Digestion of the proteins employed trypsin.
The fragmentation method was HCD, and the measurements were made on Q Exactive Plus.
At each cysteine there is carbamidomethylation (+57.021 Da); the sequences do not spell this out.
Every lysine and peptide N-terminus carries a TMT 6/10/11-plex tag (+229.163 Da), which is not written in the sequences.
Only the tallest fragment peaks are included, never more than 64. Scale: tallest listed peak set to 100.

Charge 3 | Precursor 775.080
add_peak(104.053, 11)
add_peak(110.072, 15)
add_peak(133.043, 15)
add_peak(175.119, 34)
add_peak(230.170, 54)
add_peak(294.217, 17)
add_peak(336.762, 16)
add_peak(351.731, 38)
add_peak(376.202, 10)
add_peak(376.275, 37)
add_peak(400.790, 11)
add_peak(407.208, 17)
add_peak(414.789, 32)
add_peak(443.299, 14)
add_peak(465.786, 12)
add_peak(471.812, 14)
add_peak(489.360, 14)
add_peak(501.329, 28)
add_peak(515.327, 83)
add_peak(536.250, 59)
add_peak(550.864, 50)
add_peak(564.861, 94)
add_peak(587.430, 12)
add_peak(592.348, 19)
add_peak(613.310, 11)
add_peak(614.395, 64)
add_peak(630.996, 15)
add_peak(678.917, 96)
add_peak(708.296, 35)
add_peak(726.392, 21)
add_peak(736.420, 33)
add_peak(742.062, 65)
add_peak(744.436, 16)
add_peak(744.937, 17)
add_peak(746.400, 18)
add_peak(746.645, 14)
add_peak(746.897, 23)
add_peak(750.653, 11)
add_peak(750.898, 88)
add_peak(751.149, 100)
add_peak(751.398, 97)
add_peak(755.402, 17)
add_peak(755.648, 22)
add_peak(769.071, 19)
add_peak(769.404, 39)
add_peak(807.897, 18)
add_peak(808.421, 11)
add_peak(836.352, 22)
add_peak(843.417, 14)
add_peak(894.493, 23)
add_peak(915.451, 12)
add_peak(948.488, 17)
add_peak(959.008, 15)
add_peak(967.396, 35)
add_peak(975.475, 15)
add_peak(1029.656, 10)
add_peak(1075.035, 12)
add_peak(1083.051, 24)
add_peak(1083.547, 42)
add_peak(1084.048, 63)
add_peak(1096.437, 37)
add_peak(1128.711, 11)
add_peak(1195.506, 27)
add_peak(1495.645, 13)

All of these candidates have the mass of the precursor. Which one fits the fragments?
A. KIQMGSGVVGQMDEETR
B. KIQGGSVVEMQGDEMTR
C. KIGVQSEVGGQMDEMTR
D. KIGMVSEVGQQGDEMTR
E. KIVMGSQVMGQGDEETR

Answer: B
Count of matched b and y ions: 6 for A, 23 for B, 10 for C, 11 for D and 4 for E.

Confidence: very strong
Peak assignments: M immonium (104.05); y1 (175.12); cleaved tag (230.17); b1++ (294.22); y3 (407.21); b3++ (414.79); b4++ (443.30); b5++ (471.81); b6++ (515.33); y4 (536.25); b7++ (564.86); b1 (587.43); b8++ (614.40); b9++ (678.92); y6 (708.30); b10++ (744.44); b10++ 13C (744.94); prec-H2O+++ (769.07); prec-NH3+++ (769.40); y7 (836.35); b13++ (894.49); b14++ (959.01); y8 (967.40); b6 (1029.66); y9 (1096.44); b7 (1128.71); y10 (1195.51); y14 (1495.65)